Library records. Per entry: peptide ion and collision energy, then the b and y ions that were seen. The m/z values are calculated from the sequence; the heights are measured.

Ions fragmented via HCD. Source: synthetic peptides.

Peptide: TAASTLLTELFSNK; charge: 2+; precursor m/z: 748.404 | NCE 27
147.113[20] (y1)
173.092[80] (b2)
244.129[55] (b3)
261.156[15] (y2)
331.161[13] (b4)
348.188[45] (y3)
432.209[11] (b5)
495.256[39] (y4)
545.293[20] (b6)
608.340[26] (y5)
658.377[10] (b7)
737.383[26] (y6)
838.430[89] (y7)
951.515[100] (y8)
1064.599[52] (y9)
1165.646[39] (y10)
1252.678[46] (y11)
1323.715[37] (y12)

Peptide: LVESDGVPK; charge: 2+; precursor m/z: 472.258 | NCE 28
147.113[12] (y1)
213.160[34] (b2)
244.166[46] (y2)
258.145[1] (y5 2+)
342.202[3] (b3)
400.255[6] (y4)
415.716[4] (y8 2+)
515.282[2] (y5)
602.314[23] (y6)
731.357[100] (y7)
830.425[19] (y8)

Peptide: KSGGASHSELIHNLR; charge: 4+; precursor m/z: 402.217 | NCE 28
175.119[7] (y1)
216.134[1] (b2)
238.117[1] (b8 3+)
270.156[36] (y4 2+)
288.203[7] (y2)
313.156[5] (b7 2+)
326.698[7] (y5 2+)
356.672[2] (b8 2+)
373.540[15] (y9 3+)
383.240[7] (y6 2+)
401.214[3] (b5)
402.551[14] (y10 3+)
421.194[14] (b9 2+)
426.230[6] (y11 3+)
440.221[1] (b13 3+)
445.237[16] (y12 3+)
447.761[4] (y7 2+)
464.244[45] (y13 3+)
477.736[16] (b10 2+)
477.916[1] (b14 3+)
488.246[7] (b6)
491.277[31] (y8 2+)
493.255[100] (y14 3+)
534.278[3] (b11 2+)
539.305[38] (y4)
559.807[13] (y9 2+)
602.807[1] (b12 2+)
603.323[10] (y10 2+)
625.305[1] (b7)
638.841[3] (y11 2+)
652.389[7] (y5)
667.352[9] (y12 2+)
695.863[8] (y13 2+)
765.473[3] (y6)
841.380[1] (b9)
894.516[1] (y7)
954.464[1] (b10)
981.548[3] (y8)

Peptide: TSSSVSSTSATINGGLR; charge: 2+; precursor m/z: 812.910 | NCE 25
175.119[4] (y1)
189.087[8] (b2)
276.119[2] (b3)
288.203[2] (y2)
345.224[2] (y3)
363.151[10] (b4)
402.246[7] (y4)
462.219[10] (b5)
516.289[21] (y5)
549.251[5] (b6)
582.304[1] (y12 2+)
629.373[11] (y6)
631.839[2] (y13 2+)
636.284[1] (b7)
675.355[1] (y14 2+)
718.871[3] (y15 2+)
730.421[26] (y7)
737.331[1] (b8)
801.458[24] (y8)
824.363[1] (b9)
888.490[40] (y9)
895.400[1] (b10)
989.537[32] (y10)
996.448[1] (b11)
1076.569[34] (y11)
1109.532[1] (b12)
1163.601[100] (y12)
1262.670[13] (y13)
1349.702[5] (y14)
1436.734[2] (y15)

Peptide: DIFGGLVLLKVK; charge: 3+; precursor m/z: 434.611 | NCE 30
147.113[26] (y1)
229.118[41] (b2)
246.181[28] (y2)
300.726[4] (y5 2+)
350.260[16] (y6 2+)
374.276[34] (y3)
406.802[4] (y7 2+)
435.313[12] (y8 2+)
463.823[39] (y9 2+)
487.360[58] (y4)
537.358[53] (y10 2+)
600.444[100] (y5)
699.513[86] (y6)
812.597[11] (y7)
869.618[32] (y8)
926.640[61] (y9)

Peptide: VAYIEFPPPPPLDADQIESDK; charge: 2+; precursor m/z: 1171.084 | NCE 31
147.113[3] (y1)
171.113[3] (b2)
262.140[3] (y2)
334.176[27] (b3)
349.172[5] (y3)
447.260[4] (b4)
478.214[6] (y4)
576.303[16] (b5)
591.298[3] (y5)
615.796[3] (y11 2+)
664.322[21] (y12 2+)
712.849[69] (y13 2+)
719.357[6] (y6)
723.371[16] (b6)
761.375[44] (y14 2+)
809.902[100] (y15 2+)
820.424[5] (b7)
834.384[5] (y7)
883.436[4] (y16 2+)
905.421[11] (y8)
917.477[1] (b8)
1014.529[1] (b9)
1020.448[3] (y9)
1230.585[7] (y11)
1327.638[11] (y12)
1424.690[40] (y13)
1521.743[22] (y14)
1618.796[31] (y15)

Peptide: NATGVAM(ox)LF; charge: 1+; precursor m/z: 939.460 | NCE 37
166.086[11] (y1)
186.087[100] (b2)
279.170[36] (y2)
287.135[28] (b3)
344.156[54] (b4)
426.206[44] (y3)
443.225[38] (b5)
497.243[38] (y4)
514.262[27] (b6)
661.297[4] (b7)

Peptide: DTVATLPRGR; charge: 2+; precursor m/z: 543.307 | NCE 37
175.119[29] (y1)
217.082[46] (b2)
232.140[10] (y2)
299.693[6] (y5 2+)
316.150[21] (b3)
350.217[10] (y6 2+)
385.735[20] (y7 2+)
387.187[12] (b4)
435.269[34] (y8 2+)
485.294[37] (y4)
485.793[100] (y9 2+)
488.235[5] (b5)
598.378[11] (y5)
699.426[31] (y6)
770.463[51] (y7)
854.473[5] (b8)
869.532[9] (y8)
911.495[3] (b9)

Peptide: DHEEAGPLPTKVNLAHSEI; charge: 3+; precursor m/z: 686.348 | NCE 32
132.102[21] (y1)
253.093[100] (b2)
348.177[6] (y3)
368.648[11] (b7 2+)
382.136[33] (b3)
485.235[23] (y4)
505.785[6] (y9 2+)
511.178[16] (b4)
556.273[14] (y5)
582.215[16] (b5)
604.835[29] (y11 2+)
637.822[6] (b12 2+)
639.237[73] (b6)
669.357[14] (y6)
736.290[9] (b7)
738.414[7] (y14 2+)
751.386[7] (b14 2+)
773.933[7] (y15 2+)
783.400[10] (y7)
786.904[8] (b15 2+)
838.454[11] (y16 2+)
849.374[41] (b8)
882.468[16] (y8)
902.976[10] (y17 2+)
1111.611[5] (y10)
1208.663[16] (y11)

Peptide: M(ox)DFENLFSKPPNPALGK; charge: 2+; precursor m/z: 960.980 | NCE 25
147.113[2] (y1)
204.134[10] (y2)
263.070[6] (b2)
317.218[10] (y3)
388.255[1] (y4)
410.138[10] (b3)
485.308[22] (y5)
539.181[9] (b4)
599.351[1] (y6)
653.224[11] (b5)
691.893[6] (y13 2+)
696.404[4] (y7)
718.829[1] (b12 2+)
756.414[4] (y14 2+)
766.308[26] (b6)
793.457[100] (y8)
802.874[3] (b14 2+)
829.949[28] (y15 2+)
859.416[4] (b15 2+)
887.462[2] (y16 2+)
887.927[3] (b16 2+)
913.376[13] (b7)
921.552[14] (y9)
1000.408[8] (b8)
1008.584[26] (y10)
1128.503[15] (b9)
1155.652[32] (y11)
1268.736[8] (y12)
1382.779[10] (y13)
1436.651[9] (b12)
1511.822[5] (y14)
1604.741[3] (b14)
1658.890[1] (y15)
1717.825[5] (b15)
1773.917[1] (y16)